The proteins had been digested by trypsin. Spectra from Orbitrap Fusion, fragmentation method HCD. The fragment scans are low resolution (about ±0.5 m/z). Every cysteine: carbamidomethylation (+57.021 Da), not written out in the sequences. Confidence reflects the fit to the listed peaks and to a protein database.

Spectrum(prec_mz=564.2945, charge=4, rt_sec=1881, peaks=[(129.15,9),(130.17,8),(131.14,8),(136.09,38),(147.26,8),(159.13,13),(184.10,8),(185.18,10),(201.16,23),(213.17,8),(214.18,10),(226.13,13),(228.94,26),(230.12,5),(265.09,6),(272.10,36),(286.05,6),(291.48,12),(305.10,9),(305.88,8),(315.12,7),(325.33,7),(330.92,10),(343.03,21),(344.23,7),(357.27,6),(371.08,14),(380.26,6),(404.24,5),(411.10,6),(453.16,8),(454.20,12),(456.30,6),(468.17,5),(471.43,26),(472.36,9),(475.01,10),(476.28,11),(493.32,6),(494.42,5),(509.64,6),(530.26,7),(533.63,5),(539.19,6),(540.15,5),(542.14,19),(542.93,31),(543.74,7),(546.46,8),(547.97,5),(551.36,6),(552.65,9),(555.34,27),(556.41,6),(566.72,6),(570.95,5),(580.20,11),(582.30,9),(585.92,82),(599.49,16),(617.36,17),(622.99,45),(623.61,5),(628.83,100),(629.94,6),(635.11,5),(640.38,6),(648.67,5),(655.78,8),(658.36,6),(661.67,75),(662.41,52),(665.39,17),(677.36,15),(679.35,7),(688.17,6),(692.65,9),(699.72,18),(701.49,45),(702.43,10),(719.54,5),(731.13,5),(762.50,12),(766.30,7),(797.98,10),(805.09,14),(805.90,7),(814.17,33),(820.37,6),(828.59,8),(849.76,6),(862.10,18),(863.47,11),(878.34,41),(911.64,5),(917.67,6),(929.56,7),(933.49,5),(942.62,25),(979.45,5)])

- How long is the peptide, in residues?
  The peptide has 21 residues.

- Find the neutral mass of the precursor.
  Multiplying (m/z − 1.00728) by 4 gives a neutral mass of 2253.149 Da.

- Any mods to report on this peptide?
  Yes, record carbamylation on the N-terminus.

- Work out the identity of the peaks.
  y_18+++ 628.83, y_17+++ 585.92, y_19+++ 661.67, y_13++ 701.49, y_17++ 878.34, b_2 272.10, y_15++ 814.17, y_15+++ 542.93, y_18++ 942.62, y_20+++ 699.72, b_3 371.08, b_1 159.13, y_4 476.28, y_1-H2O 129.15, a_1 131.14, y_1 147.26, y_7 820.37

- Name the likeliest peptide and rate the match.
  [+43.0058]-DLVEGAPKPVKEGATKDEAEK
Chance of being right: 85%

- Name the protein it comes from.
  Large ribosomal subunit protein bL12 (rplL, A9W8N7), residues 90 to 110.

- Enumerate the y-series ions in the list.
  y1, y4, y7, y13, y15, y17, y18, y19 and y20.

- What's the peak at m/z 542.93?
  What appears at m/z 542.93 is y_15+++, namely the last 15 residues (PKPVKEGATKDEAEK), charge 3+.